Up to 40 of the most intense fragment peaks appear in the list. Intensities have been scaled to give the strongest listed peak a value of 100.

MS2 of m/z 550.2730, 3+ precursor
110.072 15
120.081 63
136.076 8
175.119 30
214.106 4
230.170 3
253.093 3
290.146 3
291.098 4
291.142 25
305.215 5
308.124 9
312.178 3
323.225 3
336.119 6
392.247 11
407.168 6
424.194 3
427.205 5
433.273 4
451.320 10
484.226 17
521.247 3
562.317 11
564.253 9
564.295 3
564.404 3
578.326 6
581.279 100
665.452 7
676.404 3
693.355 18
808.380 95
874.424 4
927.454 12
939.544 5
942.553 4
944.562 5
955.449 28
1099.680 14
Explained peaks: 175.12 = y1 +R, 290.15 = y2 +D, 427.21 = y3 +H, 214.11 = y3 2+, 484.23 = y4 +G, 581.28 = y5 +P, 291.14 = y5 2+, 392.25 = b1 +(tmtpro)-S, 578.33 = b2 +W, 693.36 = b3 +D, 808.38 = b4 +D, 955.45 = b5 +F, 564.25 = y5-NH3, 927.45 = a5, 253.09 = internal-HD, 407.17 = internal-PGHD, 110.07 = Imm-H, 120.08 = Imm-F, 305.22 = tag ion
Hits:
1. (tmtpro)-SWDDFIPGHDR, probability 99%
Mods: a TMTpro tag on the N-terminus
Monoisotopic mass: 1647.7966 Da
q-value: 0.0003
Source protein: PRA1 family protein (ARL6IP5, A0A9F2WI14)
Location: 10-20
Species: Python bivittatus
Measured neutral mass: 1647.797 Da
Order not fixed by the main ion series: none

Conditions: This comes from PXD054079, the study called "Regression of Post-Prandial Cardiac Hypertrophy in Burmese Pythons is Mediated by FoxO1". Sample origin: Python bivittatus. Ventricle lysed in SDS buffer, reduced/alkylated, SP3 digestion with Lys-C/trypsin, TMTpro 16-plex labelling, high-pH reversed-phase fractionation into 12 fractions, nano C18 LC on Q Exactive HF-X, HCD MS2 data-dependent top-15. Sample details: material: heart ventricle tissue; mixed: pooled feeding timepoints (TMT multiplex). Proteins were digested with trypsin. The instrument was Q Exactive HF-X. The peak lists were processed by MaxQuant, which moves fragments of known charge to their 1+ m/z.